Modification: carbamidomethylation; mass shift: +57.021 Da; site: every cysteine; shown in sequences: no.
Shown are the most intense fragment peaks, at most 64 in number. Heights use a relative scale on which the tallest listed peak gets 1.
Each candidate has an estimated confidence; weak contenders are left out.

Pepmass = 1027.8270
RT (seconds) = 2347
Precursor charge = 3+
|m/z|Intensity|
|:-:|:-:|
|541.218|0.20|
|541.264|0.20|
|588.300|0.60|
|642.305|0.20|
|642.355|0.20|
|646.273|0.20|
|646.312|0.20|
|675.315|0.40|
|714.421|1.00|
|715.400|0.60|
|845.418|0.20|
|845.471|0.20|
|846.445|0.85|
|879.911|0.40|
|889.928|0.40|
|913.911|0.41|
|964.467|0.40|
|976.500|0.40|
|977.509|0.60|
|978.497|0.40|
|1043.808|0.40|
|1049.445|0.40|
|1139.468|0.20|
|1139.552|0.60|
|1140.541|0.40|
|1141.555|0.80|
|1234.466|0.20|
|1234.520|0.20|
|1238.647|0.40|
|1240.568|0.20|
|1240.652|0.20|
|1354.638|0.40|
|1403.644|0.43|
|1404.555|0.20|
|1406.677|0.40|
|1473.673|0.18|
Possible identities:
1. ASGTSRDPFENAGIDPLDVYMMPELLSR [90%]
Mods: none | Formula: C133H209N35O45S2 | Calculated mass: 3080.4583 Da | Share of listed intensity explained: 28% | Cleavages seen: 7 of 27 | Precursor neutral mass: 3080.459 Da | Order taken from the database: A1-D7, P8-I14, D15-D18, P23-R28
Ions assigned:
m/z 714.42: y6
m/z 845.47: y7
m/z 976.50: y8
m/z 1139.55: y9
m/z 1238.65: y10
m/z 675.32: b7
m/z 1403.64: b14
m/z 913.91: b18-NH3^2

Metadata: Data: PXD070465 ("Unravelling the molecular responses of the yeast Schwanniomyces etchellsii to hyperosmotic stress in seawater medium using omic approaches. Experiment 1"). Experimental condition: organism: Schwanniomyces etchellsii; strain: CECT 11406; material: yeast cells. The protease used was trypsin. Source instrument: TripleTOF 6600+.